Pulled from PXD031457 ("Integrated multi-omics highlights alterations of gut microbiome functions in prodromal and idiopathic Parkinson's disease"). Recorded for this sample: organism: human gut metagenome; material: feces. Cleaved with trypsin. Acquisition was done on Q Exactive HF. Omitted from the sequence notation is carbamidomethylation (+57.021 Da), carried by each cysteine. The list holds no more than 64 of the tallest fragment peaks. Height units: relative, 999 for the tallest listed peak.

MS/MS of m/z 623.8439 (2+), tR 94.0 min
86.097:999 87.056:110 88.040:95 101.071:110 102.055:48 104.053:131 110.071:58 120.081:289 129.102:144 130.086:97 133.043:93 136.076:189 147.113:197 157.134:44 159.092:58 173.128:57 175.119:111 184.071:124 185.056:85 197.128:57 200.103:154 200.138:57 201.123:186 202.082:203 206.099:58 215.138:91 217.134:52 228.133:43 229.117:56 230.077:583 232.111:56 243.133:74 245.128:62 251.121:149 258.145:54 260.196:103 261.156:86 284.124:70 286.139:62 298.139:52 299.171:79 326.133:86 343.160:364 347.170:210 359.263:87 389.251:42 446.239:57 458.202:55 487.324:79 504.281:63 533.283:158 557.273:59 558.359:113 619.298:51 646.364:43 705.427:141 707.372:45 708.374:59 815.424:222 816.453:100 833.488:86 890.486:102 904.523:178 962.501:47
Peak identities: y1 (147.113), y2 (260.196), y3 (359.263), y4 (487.324), y5 (558.359), y6 (705.427), y7 (833.488), y8 (904.523), b2 (230.077), b3 (343.160), y1-H2O (129.102), y1-NH3 (130.086), y7-NH3 (816.453), b3-NH3 (326.133), a1 (87.056), a2 (202.082), int(AQ) (200.103), int(QV-CO) (200.138), int(DL-CO) (201.123), int(QV) (228.133), int(DL) (229.117), int(AQV) (299.171), int(AQF) (347.170), int(FAQV) (446.239), imm. L/I (86.097), imm. D (88.040), imm. Q (101.071), imm. F (120.081)
Candidate: NDLAQFAQVLK [99%]
Precursor error: +1.2 ppm
Backbone bonds with an ion: 9 of 10
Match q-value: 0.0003
Observed mass: 1245.673 Da